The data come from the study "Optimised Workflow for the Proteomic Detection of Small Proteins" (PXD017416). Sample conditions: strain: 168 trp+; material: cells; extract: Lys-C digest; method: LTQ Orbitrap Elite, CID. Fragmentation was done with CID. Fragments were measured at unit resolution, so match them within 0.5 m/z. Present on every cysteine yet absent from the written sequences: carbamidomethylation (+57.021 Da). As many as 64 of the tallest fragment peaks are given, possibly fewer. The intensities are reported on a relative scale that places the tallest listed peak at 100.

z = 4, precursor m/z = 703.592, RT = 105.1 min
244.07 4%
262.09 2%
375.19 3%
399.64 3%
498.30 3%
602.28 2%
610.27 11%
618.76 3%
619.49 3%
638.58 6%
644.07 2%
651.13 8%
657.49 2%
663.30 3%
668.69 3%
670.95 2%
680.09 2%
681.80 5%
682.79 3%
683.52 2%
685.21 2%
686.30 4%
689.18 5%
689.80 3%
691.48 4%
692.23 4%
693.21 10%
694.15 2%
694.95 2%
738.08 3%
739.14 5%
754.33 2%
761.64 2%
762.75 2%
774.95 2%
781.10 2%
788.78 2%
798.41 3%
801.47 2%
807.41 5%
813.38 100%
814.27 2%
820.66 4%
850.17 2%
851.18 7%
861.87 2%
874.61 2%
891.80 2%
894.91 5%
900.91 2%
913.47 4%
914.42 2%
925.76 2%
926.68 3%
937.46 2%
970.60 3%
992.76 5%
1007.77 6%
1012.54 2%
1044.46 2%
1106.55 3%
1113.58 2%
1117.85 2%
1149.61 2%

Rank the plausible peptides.
- (carb)-SMLPEVKPSSHVYAETVDYHFFGK	85%

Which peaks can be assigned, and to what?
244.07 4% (b2-H2O)
262.09 2% (b2)
375.19 3% (b3)
399.64 3% (?)
498.30 3% (y4)
602.28 2% (?)
610.27 11% (b11-H2O 2+ or b11-NH3 2+)
618.76 3% (?)
619.49 3% (?)
638.58 6% (?)
644.07 2% (?)
651.13 8% (?)
657.49 2% (?)
663.30 3% (?)
668.69 3% (?)
670.95 2% (?)
680.09 2% (?)
681.80 5% (?)
682.79 3% (?)
683.52 2% (?)
685.21 2% (?)
686.30 4% (?)
689.18 5% (?)
689.80 3% (?)
691.48 4% (?)
692.23 4% (?)
693.21 10% (?)
694.15 2% (?)
694.95 2% (?)
738.08 3% (?)
739.14 5% (y12 2+)
754.33 2% (?)
761.64 2% (?)
762.75 2% (?)
774.95 2% (?)
781.10 2% (?)
788.78 2% (?)
798.41 3% (y6)
801.47 2% (?)
807.41 5% (?)
813.38 100% (y21 3+)
814.27 2% (?)
820.66 4% (?)
850.17 2% (?)
851.18 7% (?)
861.87 2% (?)
874.61 2% (?)
891.80 2% (?)
894.91 5% (?)
900.91 2% (?)
913.47 4% (y7)
914.42 2% (y7 M+1)
925.76 2% (?)
926.68 3% (?)
937.46 2% (?)
970.60 3% (?)
992.76 5% (y17 2+)
1007.77 6% (?)
1012.54 2% (?)
1044.46 2% (?)
1106.55 3% (?)
1113.58 2% (?)
1117.85 2% (?)
1149.61 2% (?)

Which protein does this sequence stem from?
Glycerol kinase (glpK, P18157), residues 211 to 234.

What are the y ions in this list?
y4, y6, y7, y12, y17 and y21.

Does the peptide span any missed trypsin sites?
No, none.